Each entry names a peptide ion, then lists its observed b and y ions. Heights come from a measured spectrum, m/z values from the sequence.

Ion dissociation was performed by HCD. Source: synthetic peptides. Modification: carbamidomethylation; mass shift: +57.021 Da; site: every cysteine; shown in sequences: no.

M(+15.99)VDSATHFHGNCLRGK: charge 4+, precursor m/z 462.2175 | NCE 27
    247.11|9% (b_2)
    363.52|6% (y_9 3+)
    402.71|11% (y_7 2+)
    409.21|11% (y_10 3+)
    442.89|20% (y_11 3+)
    466.57|14% (y_12 3+)
    471.24|20% (y_8 2+)
    473.32|6% (y_4)
    495.58|29% (y_13 3+)
    533.92|100% (y_14 3+)
    544.77|26% (y_9 2+)
    566.94|14% (y_15 3+)
    613.30|20% (y_10 2+)
    633.35|6% (y_5)
    663.83|20% (y_11 2+)
    699.35|14% (y_12 2+)
    742.86|9% (y_13 2+)
    800.38|9% (y_14 2+)
    804.41|9% (y_7)

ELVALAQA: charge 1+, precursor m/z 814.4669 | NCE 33
    218.11|24% (y_2)
    243.13|68% (b_2)
    289.15|15% (y_3)
    342.20|75% (b_3)
    413.24|100% (b_4)
    526.32|27% (b_5)
    597.36|23% (b_6)

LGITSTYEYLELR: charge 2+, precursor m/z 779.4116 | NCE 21
    171.11|9% (b_2)
    175.12|17% (y_1)
    284.20|43% (b_3)
    288.20|33% (y_2)
    385.24|64% (b_4)
    417.25|37% (y_3)
    472.28|20% (b_5)
    530.33|24% (y_4)
    543.78|3% (y_8 2+)
    573.32|15% (b_6)
    587.29|3% (y_9 2+)
    637.82|30% (y_10 2+)
    693.39|41% (y_5)
    694.36|31% (y_11 2+)
    722.87|8% (y_12 2+)
    736.39|14% (b_7)
    822.44|62% (y_6)
    865.43|11% (b_8)
    985.50|88% (y_7)
    1028.49|10% (b_9)
    1086.55|63% (y_8)
    1141.58|10% (b_10)
    1173.58|100% (y_9)
    1270.62|10% (b_11)
    1274.63|99% (y_10)
    1383.70|4% (b_12)
    1387.71|3% (y_11)
    1444.73|7% (y_12)

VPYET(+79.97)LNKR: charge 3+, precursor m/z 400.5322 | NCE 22
    175.12|2% (y_1)
    197.13|4% (b_2)
    209.13|1% (y_3 2+)
    265.67|2% (y_4 2+)
    417.26|2% (y_3)
    420.70|1% (y_6 2+)
    530.34|2% (y_4)
    550.76|100% (y_8 2+)
    840.40|2% (y_6)

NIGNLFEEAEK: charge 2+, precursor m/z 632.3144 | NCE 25
    147.11|3% (y_1)
    228.13|41% (b_2)
    276.16|2% (y_2)
    285.16|6% (b_3)
    347.19|4% (y_3)
    399.20|5% (b_4)
    476.24|4% (y_4)
    512.28|6% (b_5)
    575.29|6% (y_10 2+)
    605.28|8% (y_5)
    752.35|22% (y_6)
    865.43|9% (y_7)
    979.47|10% (y_8)
    1036.49|100% (y_9)

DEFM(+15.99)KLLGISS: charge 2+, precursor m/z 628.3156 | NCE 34
    106.05|15% (y_1)
    193.08|100% (y_2)
    245.08|28% (b_2)
    306.17|2% (y_3)
    363.19|3% (y_4)
    392.15|12% (b_3)
    475.74|4% (b_8 2+)
    476.27|2% (y_5)
    506.28|4% (y_9 2+)
    539.18|11% (b_4)
    575.79|2% (b_10 2+)
    667.28|3% (b_5)
    717.45|6% (y_7)
    780.36|10% (b_6)
    864.49|4% (y_8)
    893.44|9% (b_7)
    950.47|22% (b_8)
    1011.55|3% (y_9)
    1063.55|6% (b_9)

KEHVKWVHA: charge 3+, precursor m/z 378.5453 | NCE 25
    227.11|86% (y_2)
    311.69|18% (b_5 2+)
    320.68|27% (y_5 2+)
    326.18|27% (y_3)
    370.22|32% (y_6 2+)
    395.20|45% (b_3)
    404.73|5% (b_6 2+)
    438.75|36% (y_7 2+)
    494.27|77% (b_4)
    503.27|100% (y_8 2+)
    512.26|100% (y_4)
    522.79|23% (b_8 2+)
    622.37|9% (b_5)
    640.36|50% (y_5)
    739.42|14% (y_6)

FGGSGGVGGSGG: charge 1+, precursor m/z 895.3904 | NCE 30
    133.06|6% (y_2)
    205.10|11% (b_2)
    220.09|24% (y_3)
    262.12|19% (b_3)
    277.11|17% (y_4)
    334.14|70% (y_5)
    349.15|29% (b_4)
    406.17|22% (b_5)
    433.20|81% (y_6)
    463.19|75% (b_6)
    490.23|54% (y_7)
    547.25|59% (y_8)
    562.26|100% (b_7)
    619.28|22% (b_8)
    634.28|21% (y_9)
    676.30|25% (b_9)
    691.30|38% (y_10)
    748.32|19% (y_11)
    763.34|32% (b_10)
    820.36|11% (b_11)

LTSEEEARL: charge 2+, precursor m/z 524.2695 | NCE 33
    215.14|24% (b_2)
    288.20|3% (y_2)
    359.24|18% (y_3)
    458.72|2% (b_8 2+)
    488.28|17% (y_4)
    617.33|33% (y_5)
    746.37|20% (y_6)
    833.40|100% (y_7)
    916.44|4% (b_8)
    934.45|33% (y_8)

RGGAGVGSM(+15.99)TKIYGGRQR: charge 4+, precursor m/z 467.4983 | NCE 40
    175.12|22% (y_1)
    249.64|2% (b_6 2+)
    271.15|4% (b_3)
    278.15|2% (b_7 2+)
    287.16|3% (y_5 2+)
    303.18|4% (y_2)
    326.53|2% (y_8 3+)
    342.19|11% (b_4)
    360.21|2% (y_9 3+)
    368.70|17% (y_6 2+)
    399.21|100% (b_5)
    409.22|2% (y_10 3+)
    425.24|40% (y_7 2+)
    438.23|2% (y_11 3+)
    489.29|28% (y_8 2+)
    498.28|16% (b_6)
    516.30|1% (y_4)
    522.27|3% (b_16 3+)
    539.81|29% (y_9 2+)
    555.30|23% (b_7)
    573.32|6% (y_5)
    613.33|3% (y_10 2+)
    642.33|9% (b_8)
    676.34|4% (b_14 2+)
    685.35|3% (y_12 2+)
    736.38|6% (y_6)
    849.47|3% (y_7)

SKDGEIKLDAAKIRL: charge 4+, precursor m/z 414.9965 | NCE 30
    201.15|2% (y_3 2+)
    216.13|19% (b_2)
    259.12|1% (b_5 2+)
    265.19|14% (y_4 2+)
    288.20|26% (y_2)
    300.71|18% (y_5 2+)
    331.16|11% (b_3)
    336.23|68% (y_6 2+)
    343.23|10% (y_9 3+)
    380.92|41% (y_10 3+)
    388.18|3% (b_4)
    393.75|29% (y_7 2+)
    401.29|87% (y_3)
    423.93|1% (y_11 3+)
    436.25|3% (b_8 2+)
    442.94|33% (y_12 3+)
    450.29|68% (y_8 2+)
    481.28|100% (y_13 3+)
    493.76|21% (b_9 2+)
    509.29|2% (b_14 3+)
    514.33|89% (y_9 2+)
    517.23|28% (b_5)
    523.98|22% (y_14 3+)
    529.28|8% (b_10 2+)
    529.38|54% (y_4)
    564.80|2% (b_11 2+)
    570.88|22% (y_10 2+)
    600.42|17% (y_5)
    630.31|11% (b_6)
    663.91|8% (y_12 2+)
    671.46|14% (y_6)
    721.42|6% (y_13 2+)
    758.40|3% (b_7)
    786.48|21% (y_7)
    871.49|2% (b_8)
    899.57|12% (y_8)
    1027.66|1% (y_9)
    1057.55|1% (b_10)

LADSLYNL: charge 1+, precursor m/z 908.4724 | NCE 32
    185.13|3% (b_2)
    246.14|18% (y_2)
    300.16|41% (b_3)
    387.19|100% (b_4)
    409.21|8% (y_3)
    500.27|33% (b_5)
    663.33|9% (b_6)

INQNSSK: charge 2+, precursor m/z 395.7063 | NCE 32
    147.11|15% (y_1)
    228.13|6% (b_2)
    234.14|12% (y_2)
    321.18|20% (y_3)
    435.22|28% (y_4)
    563.28|23% (y_5)
    677.32|100% (y_6)

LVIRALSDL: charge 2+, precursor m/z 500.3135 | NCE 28
    132.10|27% (y_1)
    213.16|36% (b_2)
    247.13|25% (y_2)
    333.74|2% (b_6 2+)
    334.16|13% (y_3)
    394.24|1% (y_7 2+)
    434.77|7% (b_8 2+)
    447.24|1% (y_4)
    482.34|6% (b_4)
    553.38|5% (b_5)
    666.47|34% (b_6)
    674.38|12% (y_6)
    753.50|24% (b_7)
    787.47|100% (y_7)
    868.53|56% (b_8)
    886.54|15% (y_8)